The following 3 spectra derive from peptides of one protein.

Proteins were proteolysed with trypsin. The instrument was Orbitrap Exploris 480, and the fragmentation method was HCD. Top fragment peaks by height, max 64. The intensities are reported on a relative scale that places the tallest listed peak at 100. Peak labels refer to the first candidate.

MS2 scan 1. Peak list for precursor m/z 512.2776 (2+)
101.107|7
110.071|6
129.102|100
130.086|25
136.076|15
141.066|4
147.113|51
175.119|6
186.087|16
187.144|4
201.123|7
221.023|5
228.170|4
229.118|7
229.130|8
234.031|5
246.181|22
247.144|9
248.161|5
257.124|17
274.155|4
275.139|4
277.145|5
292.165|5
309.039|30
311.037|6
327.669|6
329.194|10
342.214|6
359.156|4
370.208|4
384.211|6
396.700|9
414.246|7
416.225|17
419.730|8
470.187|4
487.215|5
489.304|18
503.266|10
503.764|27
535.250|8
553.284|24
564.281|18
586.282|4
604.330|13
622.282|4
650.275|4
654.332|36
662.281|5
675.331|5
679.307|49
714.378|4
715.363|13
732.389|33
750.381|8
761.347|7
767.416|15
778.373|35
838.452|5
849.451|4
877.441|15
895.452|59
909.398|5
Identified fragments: 147.113: y1, 246.181: y2, 489.304: y5, 604.330: y6, 732.389: y7, 895.452: y8, 292.165: b2, 535.250: b4, 622.282: b5, 679.307: b6, 778.373: b7, 877.441: b8, 129.102: y1-18, 130.086: y1-17, 228.170: y2-18, 714.378: y7-18, 715.363: y7-17, 274.155: b2-18, 275.139: b2-17, 662.281: b6-17, 761.347: b7-17, 101.107: a1, 750.381: a7, 849.451: a8, 503.764: precursor-17^2, 359.156: internal DSGV, 136.076: immonium Y
Potential peptides:
* KYQDSGVVK (99%)
Apparently also in the isolation window: GGAALTHSPGR [z=2] - 175.119: y1, 186.087: b3, 257.124: b4, 329.194: y3, 370.208: b5, 416.225: y4, 553.284: y5, 654.332: y6, 767.416: y7, 838.452: y8

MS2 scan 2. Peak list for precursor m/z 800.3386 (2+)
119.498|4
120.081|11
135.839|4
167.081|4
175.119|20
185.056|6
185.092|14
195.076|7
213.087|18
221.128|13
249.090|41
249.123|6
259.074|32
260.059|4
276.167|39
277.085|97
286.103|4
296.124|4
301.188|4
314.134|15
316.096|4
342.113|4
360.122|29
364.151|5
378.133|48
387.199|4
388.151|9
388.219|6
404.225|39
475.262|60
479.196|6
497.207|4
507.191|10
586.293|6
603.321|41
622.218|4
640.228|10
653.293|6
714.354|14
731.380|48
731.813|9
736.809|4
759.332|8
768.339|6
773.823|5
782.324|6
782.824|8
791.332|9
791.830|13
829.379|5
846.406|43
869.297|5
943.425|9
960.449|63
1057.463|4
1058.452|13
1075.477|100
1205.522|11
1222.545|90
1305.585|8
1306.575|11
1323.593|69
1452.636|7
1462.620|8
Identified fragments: 175.119: y1, 276.167: y2, 404.225: y3, 475.262: y4, 603.321: y5, 731.380: y6, 846.406: y7, 960.449: y8, 1075.477: y9, 1222.545: y10, 1323.593: y11, 1452.636: y12, 277.085: b2, 378.133: b3, 640.228: b5, 869.297: b7, 387.199: y3-17, 586.293: y5-17, 714.354: y6-17, 829.379: y7-17, 943.425: y8-17, 1057.463: y9-18, 1058.452: y9-17, 1205.522: y10-17, 1305.585: y11-18, 1306.575: y11-17, 653.293: y11-18^2, 213.087: b2-64, 259.074: b2-18, 314.134: b3-64, 360.122: b3-18, 507.191: b4-18, 622.218: b5-18, 249.090: a2, 768.339: precursor-64^2, 791.332: precursor-18^2, 791.830: precursor-17^2, 221.128: internal TF-28, 249.123: internal TF, 364.151: internal TFD, 120.081: immonium F
Potential peptides:
* M[+15.9949]ETFDNDQQAQTR (99%)

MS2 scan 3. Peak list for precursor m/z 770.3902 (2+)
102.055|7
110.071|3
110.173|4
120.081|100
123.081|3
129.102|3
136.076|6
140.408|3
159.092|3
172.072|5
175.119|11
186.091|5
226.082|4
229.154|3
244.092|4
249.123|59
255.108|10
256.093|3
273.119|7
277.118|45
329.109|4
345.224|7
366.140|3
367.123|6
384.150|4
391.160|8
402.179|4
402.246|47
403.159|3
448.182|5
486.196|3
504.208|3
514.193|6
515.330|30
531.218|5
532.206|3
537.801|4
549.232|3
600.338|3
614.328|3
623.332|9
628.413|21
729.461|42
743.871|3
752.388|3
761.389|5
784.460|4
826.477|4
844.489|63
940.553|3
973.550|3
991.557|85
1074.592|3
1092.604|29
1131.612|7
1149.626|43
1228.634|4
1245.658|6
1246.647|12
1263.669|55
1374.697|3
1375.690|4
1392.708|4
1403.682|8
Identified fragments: 175.119: y1, 345.224: y3, 402.246: y4, 515.330: y5, 628.413: y6, 729.461: y7, 844.489: y8, 991.557: y9, 1092.604: y10, 1149.626: y11, 1263.669: y12, 1392.708: y13, 277.118: b2, 391.160: b3, 448.182: b4, 549.232: b5, 826.477: y8-18, 973.550: y9-18, 1074.592: y10-18, 537.801: y10-18^2, 1131.612: y11-18, 1245.658: y12-18, 1246.647: y12-17, 623.332: y12-18^2, 1374.697: y13-18, 1375.690: y13-17, 531.218: b5-18, 532.206: b5-17, 249.123: a2, 761.389: precursor-18^2, 172.072: internal NG, 226.082: internal EN-18, 244.092: internal EN, 255.108: internal NGT-18, 273.119: internal NGT, 102.055: immonium E, 120.081: immonium F
Potential peptides:
* FENGTFDTLLGGLR (99%)

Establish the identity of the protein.
ABC transporter substrate-binding protein (C0Q91_08700, A0A126Y002, Streptomyces albidoflavus).

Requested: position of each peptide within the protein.
KYQDSGVVK (59-67), FENGTFDTLLGGLR (107-120), METFDNDQQAQTR (212-224).

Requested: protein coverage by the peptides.
Out of 316 residues, 36; that is 11%.